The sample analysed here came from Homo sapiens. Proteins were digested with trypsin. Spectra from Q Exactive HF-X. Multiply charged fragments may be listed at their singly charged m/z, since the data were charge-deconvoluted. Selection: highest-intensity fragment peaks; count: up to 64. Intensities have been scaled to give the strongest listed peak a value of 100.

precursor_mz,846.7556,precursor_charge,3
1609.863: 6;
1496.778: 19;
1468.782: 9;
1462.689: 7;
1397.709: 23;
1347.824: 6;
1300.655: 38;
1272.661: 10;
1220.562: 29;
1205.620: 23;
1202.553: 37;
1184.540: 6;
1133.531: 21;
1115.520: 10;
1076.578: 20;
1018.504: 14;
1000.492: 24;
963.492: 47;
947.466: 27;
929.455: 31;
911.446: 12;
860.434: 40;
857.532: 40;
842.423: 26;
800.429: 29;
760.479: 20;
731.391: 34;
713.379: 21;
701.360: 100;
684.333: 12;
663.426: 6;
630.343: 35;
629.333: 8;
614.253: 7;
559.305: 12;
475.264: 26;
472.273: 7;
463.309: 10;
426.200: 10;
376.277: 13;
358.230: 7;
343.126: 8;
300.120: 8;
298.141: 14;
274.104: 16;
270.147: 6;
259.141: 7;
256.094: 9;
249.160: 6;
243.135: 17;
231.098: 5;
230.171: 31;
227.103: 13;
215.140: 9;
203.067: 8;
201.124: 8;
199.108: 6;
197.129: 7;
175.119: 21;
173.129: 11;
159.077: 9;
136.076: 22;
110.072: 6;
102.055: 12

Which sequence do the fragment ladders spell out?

A neutral mass of 2537.245 Da follows from the precursor at m/z 846.7556 with charge 3+.

Here is the y series, read from the C-terminus and starting from water plus a proton (19.018):
y1 175.119: +156.101 = R
y(n) 475.264: +300.145 = a gap, not read here
y(n) 701.360: +226.096 = a gap, perhaps E + P
y(n) 800.429: +99.069 = V
y(n) 963.492: +163.063 = Y
y(n) 1076.578: +113.086 = L/I
y(n) 1205.620: +129.042 = E
End of the y ladder to MH+: 1332.63 = a gap, not read here

For the b series, read from the N-terminus and start from a proton (1.007):
b1 358.230: +357.223 = Q with the terminal +229.16
b2 472.273: +114.043 = N
b3 559.305: +87.032 = S
b4 630.343: +71.038 = A
b5 731.391: +101.048 = T
b6 860.434: +129.043 = E
b7 947.466: +87.032 = S
b8 1018.504: +71.038 = A
b9 1133.531: +115.027 = D
b10 1220.562: +87.031 = S
b12 1462.689: +242.127 = a gap, perhaps E + L/I

Between the cleavages of b 1220.562 and y 1205.620, by the precursor mass: 113.08 = L/I

Result: (tmt)-QNSATESADSLELYV<226.096><300.145>R, incomplete where a mass is shown. L stands for leucine or isoleucine, which have the same mass.

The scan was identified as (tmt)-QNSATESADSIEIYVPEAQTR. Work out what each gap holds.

- PE: calculated 226.095, observed 226.096
- AQT: calculated 300.143, observed 300.145
The whole peptide comes to 2537.245 Da, against 2537.245 measured.

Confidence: 99%
Labelled peaks: 701.360 y6 | 963.492 y8 | 860.434 b6 | 1202.553 b10-H2O | 630.343 b4 | 731.391 b5 | 230.171 tag ion | 929.455 b7-H2O | 800.429 y7 | 1220.562 b10 | 947.466 b7 | 475.264 y4 | 842.423 b6-H2O | 1000.492 b8-H2O | 1205.620 y10 | 136.076 Imm-Y | 1133.531 b9 | 175.119 y1 | 713.379 b5-H2O | 1076.578 y9 | 243.135 int. IE | 274.104 int. SAD | 298.141 int. PEA | 1018.504 b8 | 227.103 int. PE | 559.305 b3 | 684.333 y6-NH3 | 102.055 Imm-E | 173.129 int. SI-CO | 426.200 int. PEAQ | 1115.520 b9-H2O | 256.094 int. SAD-H2O | 159.077 int. SA | 215.140 int. IE-CO | 203.067 int. DS | 201.124 int. SI | 358.230 b1 | 472.273 b2 | 197.129 int. VP | 259.141 y2-NH3 | 1462.689 b12 | 199.108 int. PE-CO | 231.098 int. TE